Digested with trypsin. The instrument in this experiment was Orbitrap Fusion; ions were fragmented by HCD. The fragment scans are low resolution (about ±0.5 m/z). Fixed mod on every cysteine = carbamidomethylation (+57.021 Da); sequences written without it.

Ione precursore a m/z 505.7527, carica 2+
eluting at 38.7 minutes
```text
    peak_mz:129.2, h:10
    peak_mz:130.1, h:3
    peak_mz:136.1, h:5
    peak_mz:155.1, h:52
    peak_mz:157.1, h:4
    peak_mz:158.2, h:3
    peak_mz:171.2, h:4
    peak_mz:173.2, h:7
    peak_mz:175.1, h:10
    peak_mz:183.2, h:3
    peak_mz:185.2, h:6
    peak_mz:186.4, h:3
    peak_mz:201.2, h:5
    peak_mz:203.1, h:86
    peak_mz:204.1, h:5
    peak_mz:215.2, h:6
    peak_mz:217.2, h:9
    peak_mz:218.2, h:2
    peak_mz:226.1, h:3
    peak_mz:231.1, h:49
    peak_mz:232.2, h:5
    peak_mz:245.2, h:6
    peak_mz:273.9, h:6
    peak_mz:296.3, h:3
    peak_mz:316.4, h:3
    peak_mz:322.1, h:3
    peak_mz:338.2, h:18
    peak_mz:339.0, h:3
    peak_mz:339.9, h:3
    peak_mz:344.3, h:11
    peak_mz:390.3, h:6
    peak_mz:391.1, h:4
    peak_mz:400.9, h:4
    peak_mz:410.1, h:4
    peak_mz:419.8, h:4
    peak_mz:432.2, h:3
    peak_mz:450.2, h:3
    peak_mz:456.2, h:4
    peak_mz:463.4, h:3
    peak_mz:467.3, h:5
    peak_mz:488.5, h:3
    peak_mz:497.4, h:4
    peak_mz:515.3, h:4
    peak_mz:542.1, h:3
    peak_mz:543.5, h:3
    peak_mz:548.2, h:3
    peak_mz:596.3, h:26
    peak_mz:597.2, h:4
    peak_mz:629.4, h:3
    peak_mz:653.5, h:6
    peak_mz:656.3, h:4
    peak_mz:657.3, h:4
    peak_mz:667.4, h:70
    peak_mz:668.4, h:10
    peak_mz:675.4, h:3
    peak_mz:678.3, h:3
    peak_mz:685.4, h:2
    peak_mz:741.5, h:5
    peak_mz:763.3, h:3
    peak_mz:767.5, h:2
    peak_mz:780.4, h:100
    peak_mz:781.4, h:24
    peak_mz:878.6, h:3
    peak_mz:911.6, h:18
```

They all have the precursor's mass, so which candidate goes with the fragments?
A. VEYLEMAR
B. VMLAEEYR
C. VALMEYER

Answer: B, VMLAEEYR.

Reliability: secure
Peak labels: 136.1 [imm. Y], 175.1 [y1], 203.1 [a2], 231.1 [b2], 338.2 [y2], 344.3 [b3], 450.2 [y3-NH3], 467.3 [y3], 596.3 [y4], 597.2 [y4 iso1], 667.4 [y5], 668.4 [y5 iso1], 780.4 [y6], 781.4 [y6 iso1], 911.6 [y7]